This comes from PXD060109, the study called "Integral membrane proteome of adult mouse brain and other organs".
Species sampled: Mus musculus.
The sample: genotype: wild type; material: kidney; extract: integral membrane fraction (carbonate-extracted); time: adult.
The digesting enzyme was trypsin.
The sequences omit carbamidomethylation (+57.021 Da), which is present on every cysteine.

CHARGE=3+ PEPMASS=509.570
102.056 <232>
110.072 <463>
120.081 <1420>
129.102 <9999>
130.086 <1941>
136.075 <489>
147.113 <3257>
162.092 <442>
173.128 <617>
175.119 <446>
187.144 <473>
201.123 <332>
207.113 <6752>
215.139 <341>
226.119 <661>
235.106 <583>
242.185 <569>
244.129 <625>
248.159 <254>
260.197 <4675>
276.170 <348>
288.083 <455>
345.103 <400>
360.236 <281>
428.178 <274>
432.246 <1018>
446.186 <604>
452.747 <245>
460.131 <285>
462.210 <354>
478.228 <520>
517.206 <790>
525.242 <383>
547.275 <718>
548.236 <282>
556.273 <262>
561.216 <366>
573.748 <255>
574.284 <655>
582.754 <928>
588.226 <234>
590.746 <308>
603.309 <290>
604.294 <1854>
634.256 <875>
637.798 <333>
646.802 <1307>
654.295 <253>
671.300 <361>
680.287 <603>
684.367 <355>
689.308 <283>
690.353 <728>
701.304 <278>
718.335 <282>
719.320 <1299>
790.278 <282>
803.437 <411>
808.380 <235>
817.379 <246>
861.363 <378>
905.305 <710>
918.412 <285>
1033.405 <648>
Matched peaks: 120.081 immonium F; 129.102 y_1-H2O; 130.086 y_1-NH3; 147.113 y_1; 207.113 a_2; 235.106 b_2; 242.185 y_2-H2O; 244.129 int(KD); 260.197 y_2; 276.170 int(FK); 288.083 int(DGN(deam)); 345.103 int(DGN(deam)G); 432.246 y_4; 446.186 int(KDSD); 462.210 b_8²⁺; 478.228 b_4; 525.242 y_10²⁺; 547.275 y_5; 548.236 b_10²⁺; 573.748 y_11-H2O²⁺; 582.754 y_11²⁺; 604.294 y_6; 634.256 b_12²⁺; 637.798 y_12-H2O²⁺; 646.802 y_12²⁺; 680.287 b_6; 701.304 y_7-H2O; 719.320 y_7; 808.380 b_7
Ranked matches:
1) SFKDSDKDGN(deam)GDLK, probability 0.99
Mods: deamidation on N10 | Formula: C63H99N17O27 | Theoretical neutral mass: 1525.6896 Da | Intensity explained: 75% | Protein's organism: Mus musculus